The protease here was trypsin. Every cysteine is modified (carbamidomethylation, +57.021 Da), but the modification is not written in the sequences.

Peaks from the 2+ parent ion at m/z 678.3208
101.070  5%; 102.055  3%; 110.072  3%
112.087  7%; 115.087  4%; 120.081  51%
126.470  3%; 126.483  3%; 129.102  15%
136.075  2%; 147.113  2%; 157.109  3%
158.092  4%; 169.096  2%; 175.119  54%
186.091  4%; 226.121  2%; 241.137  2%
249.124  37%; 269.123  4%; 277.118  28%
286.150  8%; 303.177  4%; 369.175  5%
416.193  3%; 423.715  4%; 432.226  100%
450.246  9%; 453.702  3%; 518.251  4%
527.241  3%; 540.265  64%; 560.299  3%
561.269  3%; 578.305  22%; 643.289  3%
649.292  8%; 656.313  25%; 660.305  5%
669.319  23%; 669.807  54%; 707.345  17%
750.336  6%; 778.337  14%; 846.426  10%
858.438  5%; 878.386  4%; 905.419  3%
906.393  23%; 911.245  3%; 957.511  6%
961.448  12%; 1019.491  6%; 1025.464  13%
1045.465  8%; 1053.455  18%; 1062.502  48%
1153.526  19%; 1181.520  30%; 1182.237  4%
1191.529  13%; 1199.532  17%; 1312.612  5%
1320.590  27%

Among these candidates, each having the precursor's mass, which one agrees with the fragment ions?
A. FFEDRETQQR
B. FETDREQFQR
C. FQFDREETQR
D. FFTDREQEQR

B - FETDREQFQR. The number of matched b and y ions is 5 for A, 15 for B, 5 for C and 6 for D.

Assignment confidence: high
Peak assignments: 432.226 [y6^2]; 540.265 [y8^2]; 175.119 [y1]; 669.807 [parent-17^2]; 120.081 [imm. F]; 1062.502 [y8-17]; 249.124 [a2]; 1181.520 [b9]; 277.118 [b2]; 669.319 [parent-18^2]; 906.393 [b7]; 578.305 [y4]; 1153.526 [a9]; 1053.455 [b8]; 707.345 [y5]; 778.337 [b6]; 1191.529 [y9-17]; 1025.464 [a8]; 961.448 [y7-17]; 846.426 [y6-17]; 450.246 [y3]; 649.292 [b5]; 286.150 [y2-17]; 112.087 [imm. R-17]; 750.336 [a6]; 101.070 [imm. Q]; 158.092 [y1-17]; 303.177 [y2]; 423.715 [y6-17^2]; 527.241 [b8^2]; 453.702 [b7^2]; 102.055 [imm. E]; 157.109 [y1-18]